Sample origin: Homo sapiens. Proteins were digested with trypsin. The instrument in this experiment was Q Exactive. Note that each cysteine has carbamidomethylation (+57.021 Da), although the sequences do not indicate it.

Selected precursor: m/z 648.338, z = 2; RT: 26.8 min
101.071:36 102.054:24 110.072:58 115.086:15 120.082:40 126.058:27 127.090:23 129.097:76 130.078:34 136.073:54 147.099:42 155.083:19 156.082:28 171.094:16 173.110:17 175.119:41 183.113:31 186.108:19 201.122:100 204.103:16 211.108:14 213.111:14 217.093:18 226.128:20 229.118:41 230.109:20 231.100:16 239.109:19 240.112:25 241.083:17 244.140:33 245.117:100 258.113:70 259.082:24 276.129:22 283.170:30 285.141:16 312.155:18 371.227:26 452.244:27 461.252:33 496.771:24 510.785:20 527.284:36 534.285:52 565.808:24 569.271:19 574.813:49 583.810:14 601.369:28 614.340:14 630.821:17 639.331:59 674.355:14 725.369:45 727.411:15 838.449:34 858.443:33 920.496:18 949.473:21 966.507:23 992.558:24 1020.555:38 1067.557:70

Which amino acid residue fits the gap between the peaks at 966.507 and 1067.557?
Gap of 101.050 observed, consistent with residue mass 101.048 for threonine (T).

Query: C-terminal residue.
The residue is glutamate (E).

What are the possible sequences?
EVTQLRHGVQE
Match confidence: 99%
Runners-up: n/a

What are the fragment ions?
- 569.27: y5+
- 285.14: y5++
- 725.37: y6+ +R
- 838.45: y7+ +L
- 966.51: y8+ +Q
- 1067.56: y9+ +T
- 534.29: y9++
- 583.81: y10++ +V
- 229.12: b2+ +EV
- 727.41: b6+
- 461.25: b8++ +HG
- 1020.56: b9+ +V
- 510.79: b9++
- 574.81: b10++ +Q
- 258.11: y2-H2O+
- 276.13: y5-H2O++
- 949.47: y8-NH3+
- 211.11: b2-H2O+
- 312.16: b3-H2O+
- 452.24: b8-H2O++
- 565.81: b10-H2O++
- 102.05: a1+
- 201.12: a2+
- 639.33: p-H2O++
- 101.07: Imm-Q
- 110.07: Imm-H

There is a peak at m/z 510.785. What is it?
The annotation at m/z 510.785 is b9++, which stands for the first 9 residues (EVTQLRHGV), charge 2+.

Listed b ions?
b2, b6, b8, b9 and b10.

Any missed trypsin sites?
Missed cleavages: 1; C-terminal to R6.